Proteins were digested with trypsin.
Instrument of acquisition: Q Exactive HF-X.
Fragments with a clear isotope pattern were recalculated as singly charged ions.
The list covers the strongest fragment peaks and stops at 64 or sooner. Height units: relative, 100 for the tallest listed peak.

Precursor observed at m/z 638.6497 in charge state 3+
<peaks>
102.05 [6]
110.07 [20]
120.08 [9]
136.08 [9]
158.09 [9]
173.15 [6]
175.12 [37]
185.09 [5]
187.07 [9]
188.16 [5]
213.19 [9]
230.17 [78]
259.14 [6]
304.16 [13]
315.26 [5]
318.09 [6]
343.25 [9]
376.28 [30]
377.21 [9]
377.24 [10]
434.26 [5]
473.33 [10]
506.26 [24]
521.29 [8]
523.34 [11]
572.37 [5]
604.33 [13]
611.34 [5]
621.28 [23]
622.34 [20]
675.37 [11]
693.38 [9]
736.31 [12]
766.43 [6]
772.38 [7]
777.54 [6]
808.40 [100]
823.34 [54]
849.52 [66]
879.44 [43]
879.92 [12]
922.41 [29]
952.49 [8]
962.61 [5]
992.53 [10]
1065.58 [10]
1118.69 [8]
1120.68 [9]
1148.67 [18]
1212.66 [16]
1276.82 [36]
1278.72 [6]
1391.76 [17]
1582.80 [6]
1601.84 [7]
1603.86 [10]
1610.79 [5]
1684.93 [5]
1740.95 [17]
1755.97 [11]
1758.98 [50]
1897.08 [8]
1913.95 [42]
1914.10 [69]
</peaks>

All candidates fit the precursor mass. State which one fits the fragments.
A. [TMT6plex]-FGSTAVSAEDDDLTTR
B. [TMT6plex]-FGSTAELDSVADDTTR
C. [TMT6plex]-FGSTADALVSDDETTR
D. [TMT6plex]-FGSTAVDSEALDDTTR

Candidate C, [TMT6plex]-FGSTADALVSDDETTR.

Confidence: 99%
Identified fragments:
102.05 → Imm-E
120.08 → Imm-F
158.09 → y1-17
175.12 → y1
230.17 → whole tag
259.14 → y2-17
318.09 → int(SDD)
377.21 → y3
377.24 → b1
434.26 → b2
506.26 → y4
521.29 → b3
604.33 → b4-18
621.28 → y5
622.34 → b4
675.37 → b5-18
693.38 → b5
736.31 → y6
808.40 → b6
823.34 → y7
879.44 → b7
922.41 → y8
992.53 → b8